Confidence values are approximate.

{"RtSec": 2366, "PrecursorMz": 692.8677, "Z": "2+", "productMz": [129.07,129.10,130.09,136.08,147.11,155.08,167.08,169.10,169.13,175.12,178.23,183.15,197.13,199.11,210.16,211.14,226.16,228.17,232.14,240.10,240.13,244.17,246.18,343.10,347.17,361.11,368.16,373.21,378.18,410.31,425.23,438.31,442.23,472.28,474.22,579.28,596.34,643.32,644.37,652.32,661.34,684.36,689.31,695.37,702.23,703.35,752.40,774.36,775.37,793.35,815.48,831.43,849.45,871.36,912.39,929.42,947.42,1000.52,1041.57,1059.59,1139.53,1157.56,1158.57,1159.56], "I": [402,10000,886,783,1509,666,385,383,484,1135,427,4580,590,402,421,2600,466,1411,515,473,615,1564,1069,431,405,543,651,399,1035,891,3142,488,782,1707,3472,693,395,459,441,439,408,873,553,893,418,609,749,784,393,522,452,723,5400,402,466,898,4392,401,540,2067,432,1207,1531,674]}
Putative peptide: KVPLPGPGS[Phospho]PEVK
Posterior probability: 0.99
Modified residues: phosphorylation on S9
Calculated mass: 1383.7163 Da
Intensity explained: 66%
Bonds covered: 6 of 12
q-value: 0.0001
Measured neutral mass: 1383.721 Da
Residues the ladder does not order: K1-V2, P3-L4, P5-G6, P7-S9, P10-E11
Fragment annotation: y1-H2O at 129.10 | y1-NH3 at 130.09 | y1 at 147.11 | int PG at 155.08 | int VP-CO at 169.13 | int VP at 197.13 | b2-H2O at 210.16 | b2-NH3 at 211.14 | b2 at 228.17 | y2 at 246.18 | a4 at 410.31 | y9-H3PO4 2+ at 425.23 | b4 at 438.31 | y4 at 472.28 | y9 2+ at 474.22 | y11 2+ at 579.28 | y7-H3PO4 at 695.37 | y8-H3PO4 at 752.40 | y7 at 793.35 | b9-H3PO4 at 815.48 | y9-H3PO4 at 849.45 | y9-H2O at 929.42 | y9 at 947.42 | b11-H3PO4 at 1041.57 | y11-H3PO4 at 1059.59 | y11 at 1157.56 | y11 iso1 at 1158.57

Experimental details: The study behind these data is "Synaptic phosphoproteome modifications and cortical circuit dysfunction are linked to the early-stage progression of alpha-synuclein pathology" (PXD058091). The sample originates from Mus musculus. Mice were injected in the cortex or striatum with mouse alpha-synuclein preformed fibrils (PFFs) or monomeric alpha-synuclein as control to model early synucleinopathy. Phosphoproteomics of sensorimotor cortex homogenates 3 months post-injection compares PFF- versus monomer-injected animals for each injection site. Sample conditions: strain: C57; material: sensorimotor cortex homogenate; treatment: monomeric alpha-synuclein (control); time: 3 months post-injection; extract: phosphopeptide enrichment (PolyMAC). The protease used was trypsin. Acquired on Orbitrap Fusion Lumos with HCD.